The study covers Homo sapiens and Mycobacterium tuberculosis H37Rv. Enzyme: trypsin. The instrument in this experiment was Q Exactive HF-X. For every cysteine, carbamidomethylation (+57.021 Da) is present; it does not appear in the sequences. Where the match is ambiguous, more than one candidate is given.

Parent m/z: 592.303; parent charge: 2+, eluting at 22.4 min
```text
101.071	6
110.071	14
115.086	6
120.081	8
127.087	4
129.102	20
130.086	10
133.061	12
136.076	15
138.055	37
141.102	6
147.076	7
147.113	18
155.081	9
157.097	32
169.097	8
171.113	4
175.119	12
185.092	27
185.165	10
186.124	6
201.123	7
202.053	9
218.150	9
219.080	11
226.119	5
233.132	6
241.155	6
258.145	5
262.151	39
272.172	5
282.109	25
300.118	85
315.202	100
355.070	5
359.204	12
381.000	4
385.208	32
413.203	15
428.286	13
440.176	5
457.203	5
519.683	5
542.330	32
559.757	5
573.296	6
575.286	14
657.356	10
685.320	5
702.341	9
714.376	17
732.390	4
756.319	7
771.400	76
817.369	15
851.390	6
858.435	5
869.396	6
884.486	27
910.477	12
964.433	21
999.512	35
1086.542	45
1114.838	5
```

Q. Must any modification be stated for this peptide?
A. No, nothing to report.

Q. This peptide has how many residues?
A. Number of residues: 12.

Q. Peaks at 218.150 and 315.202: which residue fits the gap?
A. Between the peaks lies a gap of 97.052, matching proline (P), for which the residue mass is 97.053.

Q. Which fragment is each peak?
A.
  147.113 y1
  218.150 y2
  315.202 y3
  428.286 y4
  542.330 y5
  657.356 y6
  714.376 y7
  771.400 y8
  884.486 y9
  999.512 y10
  1086.542 y11
  185.092 b2
  300.118 b3
  413.203 b4
  756.319 b8
  869.396 b9
  129.102 y1-H2O
  130.086 y1-NH3
  201.123 y2-NH3
  282.109 b3-H2O
  851.390 b9-H2O
  157.097 a2
  385.208 a4
  141.102 int. PA-CO
  169.097 int. PA
  171.113 int. LG

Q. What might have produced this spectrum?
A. PSDLGGDNIPAK - near certain, 99%

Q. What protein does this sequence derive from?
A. Diacylglycerol acyltransferase/mycolyltransferase Ag85C (fbpC, P9WQN9, Mycobacterium tuberculosis), residues 260 to 271.

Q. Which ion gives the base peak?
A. mz=315.202; ion=y3; description=the last 3 residues (PAK), charge 1+